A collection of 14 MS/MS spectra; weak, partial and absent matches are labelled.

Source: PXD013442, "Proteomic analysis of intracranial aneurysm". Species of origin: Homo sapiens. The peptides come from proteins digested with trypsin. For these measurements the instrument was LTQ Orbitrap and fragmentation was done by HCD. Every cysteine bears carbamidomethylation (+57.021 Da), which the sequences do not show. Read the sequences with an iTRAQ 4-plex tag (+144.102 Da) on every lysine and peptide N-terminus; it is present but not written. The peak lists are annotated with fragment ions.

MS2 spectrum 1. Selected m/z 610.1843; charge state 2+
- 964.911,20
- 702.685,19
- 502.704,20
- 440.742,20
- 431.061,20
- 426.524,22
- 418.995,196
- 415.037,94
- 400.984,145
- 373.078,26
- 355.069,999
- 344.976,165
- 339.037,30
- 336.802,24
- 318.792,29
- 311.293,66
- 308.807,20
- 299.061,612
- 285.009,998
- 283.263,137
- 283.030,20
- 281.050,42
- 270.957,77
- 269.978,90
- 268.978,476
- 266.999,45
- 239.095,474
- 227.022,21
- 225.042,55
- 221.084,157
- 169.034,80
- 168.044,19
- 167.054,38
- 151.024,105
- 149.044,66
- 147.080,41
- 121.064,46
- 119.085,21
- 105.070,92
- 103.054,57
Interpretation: unassigned
Measured neutral mass: 1218.354 Da

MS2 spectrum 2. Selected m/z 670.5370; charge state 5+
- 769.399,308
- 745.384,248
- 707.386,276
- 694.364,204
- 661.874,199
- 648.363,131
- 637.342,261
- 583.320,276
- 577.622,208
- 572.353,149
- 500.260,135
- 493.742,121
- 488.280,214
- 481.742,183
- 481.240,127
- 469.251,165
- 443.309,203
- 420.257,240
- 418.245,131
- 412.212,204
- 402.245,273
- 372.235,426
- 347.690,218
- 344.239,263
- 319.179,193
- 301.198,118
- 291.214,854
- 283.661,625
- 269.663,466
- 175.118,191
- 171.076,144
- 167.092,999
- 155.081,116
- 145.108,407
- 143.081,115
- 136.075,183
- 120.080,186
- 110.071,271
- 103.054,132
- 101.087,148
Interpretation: not identified
Measured neutral mass: 3347.649 Da

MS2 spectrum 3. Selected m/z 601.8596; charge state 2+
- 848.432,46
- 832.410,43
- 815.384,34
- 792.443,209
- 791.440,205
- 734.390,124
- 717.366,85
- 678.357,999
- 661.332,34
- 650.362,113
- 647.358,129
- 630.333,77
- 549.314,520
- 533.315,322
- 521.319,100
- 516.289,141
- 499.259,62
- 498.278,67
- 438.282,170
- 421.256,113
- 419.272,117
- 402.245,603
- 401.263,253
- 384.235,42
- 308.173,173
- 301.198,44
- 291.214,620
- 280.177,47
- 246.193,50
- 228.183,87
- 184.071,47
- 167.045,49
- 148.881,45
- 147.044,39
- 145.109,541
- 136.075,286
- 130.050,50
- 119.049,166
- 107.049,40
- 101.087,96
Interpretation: no confident match
Measured neutral mass: 1201.705 Da

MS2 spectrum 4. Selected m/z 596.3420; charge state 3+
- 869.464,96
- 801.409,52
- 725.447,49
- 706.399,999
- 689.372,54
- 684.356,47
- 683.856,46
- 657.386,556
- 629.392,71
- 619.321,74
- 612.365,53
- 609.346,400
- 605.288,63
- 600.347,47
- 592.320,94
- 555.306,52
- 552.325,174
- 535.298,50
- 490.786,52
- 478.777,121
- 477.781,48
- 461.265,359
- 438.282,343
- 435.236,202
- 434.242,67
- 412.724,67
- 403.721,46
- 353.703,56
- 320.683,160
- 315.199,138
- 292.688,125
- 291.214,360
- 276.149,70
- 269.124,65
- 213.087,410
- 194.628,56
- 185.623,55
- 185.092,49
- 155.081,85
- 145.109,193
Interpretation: no reliable match
Measured neutral mass: 1786.004 Da

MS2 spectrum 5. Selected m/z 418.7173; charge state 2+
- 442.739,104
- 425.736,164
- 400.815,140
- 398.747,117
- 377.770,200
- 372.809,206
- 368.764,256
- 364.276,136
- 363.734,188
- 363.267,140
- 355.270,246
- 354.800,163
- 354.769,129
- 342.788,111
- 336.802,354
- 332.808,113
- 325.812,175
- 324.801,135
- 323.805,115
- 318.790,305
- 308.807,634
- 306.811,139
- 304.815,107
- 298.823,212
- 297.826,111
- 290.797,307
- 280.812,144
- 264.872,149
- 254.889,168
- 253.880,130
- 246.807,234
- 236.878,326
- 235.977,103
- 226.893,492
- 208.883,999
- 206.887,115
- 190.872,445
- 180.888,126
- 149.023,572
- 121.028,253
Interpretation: none found
Measured neutral mass: 835.420 Da

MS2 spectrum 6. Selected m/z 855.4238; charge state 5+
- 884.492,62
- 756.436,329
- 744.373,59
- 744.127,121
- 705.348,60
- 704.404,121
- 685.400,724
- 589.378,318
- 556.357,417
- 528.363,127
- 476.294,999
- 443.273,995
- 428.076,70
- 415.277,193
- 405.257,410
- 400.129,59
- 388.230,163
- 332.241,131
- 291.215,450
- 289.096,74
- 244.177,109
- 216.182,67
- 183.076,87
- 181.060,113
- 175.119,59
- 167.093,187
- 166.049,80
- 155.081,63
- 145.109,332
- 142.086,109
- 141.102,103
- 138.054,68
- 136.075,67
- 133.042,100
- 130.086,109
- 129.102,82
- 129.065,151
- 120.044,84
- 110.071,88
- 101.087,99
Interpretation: unknown
Measured neutral mass: 4272.083 Da

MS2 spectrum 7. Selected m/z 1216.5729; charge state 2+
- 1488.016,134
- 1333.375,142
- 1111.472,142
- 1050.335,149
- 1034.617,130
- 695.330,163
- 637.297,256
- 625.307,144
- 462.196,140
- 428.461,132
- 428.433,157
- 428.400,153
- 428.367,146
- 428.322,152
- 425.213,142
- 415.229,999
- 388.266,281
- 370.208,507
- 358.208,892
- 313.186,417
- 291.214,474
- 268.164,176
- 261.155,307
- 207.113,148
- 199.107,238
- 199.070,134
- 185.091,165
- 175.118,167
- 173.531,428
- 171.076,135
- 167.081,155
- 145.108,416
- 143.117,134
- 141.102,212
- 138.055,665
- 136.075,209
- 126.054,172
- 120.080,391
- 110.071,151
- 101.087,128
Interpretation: not identified
Measured neutral mass: 2431.131 Da

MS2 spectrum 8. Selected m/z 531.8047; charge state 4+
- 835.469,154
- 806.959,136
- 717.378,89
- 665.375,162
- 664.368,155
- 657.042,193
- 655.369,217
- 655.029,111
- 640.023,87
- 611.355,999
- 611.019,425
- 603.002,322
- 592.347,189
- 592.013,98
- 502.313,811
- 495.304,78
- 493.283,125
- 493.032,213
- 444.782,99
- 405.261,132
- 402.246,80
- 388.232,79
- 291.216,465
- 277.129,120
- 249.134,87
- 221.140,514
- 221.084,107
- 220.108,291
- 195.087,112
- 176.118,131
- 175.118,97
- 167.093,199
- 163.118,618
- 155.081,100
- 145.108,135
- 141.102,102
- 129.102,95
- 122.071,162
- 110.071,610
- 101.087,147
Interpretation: none found
Measured neutral mass: 2123.190 Da

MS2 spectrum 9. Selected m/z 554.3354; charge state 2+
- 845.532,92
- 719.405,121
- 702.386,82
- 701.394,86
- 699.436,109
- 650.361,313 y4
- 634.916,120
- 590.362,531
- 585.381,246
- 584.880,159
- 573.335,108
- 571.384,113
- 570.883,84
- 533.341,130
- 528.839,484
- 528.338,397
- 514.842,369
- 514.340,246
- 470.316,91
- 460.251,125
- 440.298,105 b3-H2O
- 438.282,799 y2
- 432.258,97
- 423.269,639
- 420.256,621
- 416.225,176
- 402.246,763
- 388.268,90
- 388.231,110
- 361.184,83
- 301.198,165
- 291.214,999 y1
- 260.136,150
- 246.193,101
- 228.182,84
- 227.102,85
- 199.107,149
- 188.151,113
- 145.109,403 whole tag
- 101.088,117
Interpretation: LSLPDFK
Reliability: 40%
Other possibilities: none
Measured neutral mass: 1106.656 Da

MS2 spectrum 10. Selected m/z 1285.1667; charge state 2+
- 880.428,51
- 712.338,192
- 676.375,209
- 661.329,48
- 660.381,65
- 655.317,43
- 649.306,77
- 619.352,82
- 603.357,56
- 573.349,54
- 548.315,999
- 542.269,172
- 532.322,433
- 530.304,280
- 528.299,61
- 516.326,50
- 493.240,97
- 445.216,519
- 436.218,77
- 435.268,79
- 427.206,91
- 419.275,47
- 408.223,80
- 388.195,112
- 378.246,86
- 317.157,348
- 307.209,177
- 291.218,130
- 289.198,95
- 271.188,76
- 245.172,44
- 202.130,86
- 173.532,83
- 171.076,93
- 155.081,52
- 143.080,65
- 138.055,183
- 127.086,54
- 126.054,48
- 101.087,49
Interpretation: no peptide assigned
Measured neutral mass: 2568.319 Da

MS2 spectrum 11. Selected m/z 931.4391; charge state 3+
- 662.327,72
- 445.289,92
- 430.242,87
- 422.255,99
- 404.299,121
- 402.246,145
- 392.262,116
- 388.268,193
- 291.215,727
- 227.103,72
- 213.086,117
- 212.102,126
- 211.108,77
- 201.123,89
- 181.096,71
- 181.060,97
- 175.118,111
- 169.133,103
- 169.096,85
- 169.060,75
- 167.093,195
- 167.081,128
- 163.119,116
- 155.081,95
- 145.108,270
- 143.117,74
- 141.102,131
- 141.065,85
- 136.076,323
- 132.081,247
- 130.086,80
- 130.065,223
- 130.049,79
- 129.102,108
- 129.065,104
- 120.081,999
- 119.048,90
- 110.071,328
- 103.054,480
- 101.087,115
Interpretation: no confident match
Measured neutral mass: 2791.295 Da

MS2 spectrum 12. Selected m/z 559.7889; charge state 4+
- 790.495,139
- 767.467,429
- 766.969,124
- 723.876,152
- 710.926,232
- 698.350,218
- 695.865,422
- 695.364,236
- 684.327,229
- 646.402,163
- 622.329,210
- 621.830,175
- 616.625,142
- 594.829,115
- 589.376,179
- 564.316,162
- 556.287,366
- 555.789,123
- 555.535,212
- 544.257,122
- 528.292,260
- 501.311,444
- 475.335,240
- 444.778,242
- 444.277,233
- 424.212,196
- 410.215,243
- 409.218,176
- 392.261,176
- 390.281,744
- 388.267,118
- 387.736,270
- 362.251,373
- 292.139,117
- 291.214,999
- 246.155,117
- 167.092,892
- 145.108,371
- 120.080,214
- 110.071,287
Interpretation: unassigned
Measured neutral mass: 2235.126 Da

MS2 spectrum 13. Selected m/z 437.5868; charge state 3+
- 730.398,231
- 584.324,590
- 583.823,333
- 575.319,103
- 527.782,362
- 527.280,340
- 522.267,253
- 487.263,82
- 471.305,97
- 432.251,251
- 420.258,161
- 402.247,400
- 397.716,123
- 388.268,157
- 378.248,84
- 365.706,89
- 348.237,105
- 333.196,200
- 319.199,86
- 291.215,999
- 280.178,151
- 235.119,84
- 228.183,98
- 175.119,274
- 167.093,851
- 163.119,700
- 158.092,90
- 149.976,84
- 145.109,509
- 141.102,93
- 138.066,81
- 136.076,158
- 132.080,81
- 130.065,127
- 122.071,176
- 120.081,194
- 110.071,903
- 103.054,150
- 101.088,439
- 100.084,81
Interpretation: no peptide assigned
Measured neutral mass: 1309.739 Da

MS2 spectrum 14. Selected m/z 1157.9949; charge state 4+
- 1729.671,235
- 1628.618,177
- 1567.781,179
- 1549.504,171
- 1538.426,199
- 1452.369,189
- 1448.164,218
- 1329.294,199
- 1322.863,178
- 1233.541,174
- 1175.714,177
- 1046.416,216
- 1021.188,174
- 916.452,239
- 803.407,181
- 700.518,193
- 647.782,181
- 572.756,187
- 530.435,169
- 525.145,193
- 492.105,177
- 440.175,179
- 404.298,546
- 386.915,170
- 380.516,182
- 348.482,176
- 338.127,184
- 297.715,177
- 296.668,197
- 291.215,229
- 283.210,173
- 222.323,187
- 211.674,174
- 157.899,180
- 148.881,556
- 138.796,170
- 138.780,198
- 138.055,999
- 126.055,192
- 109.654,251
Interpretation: unassigned
Measured neutral mass: 4627.950 Da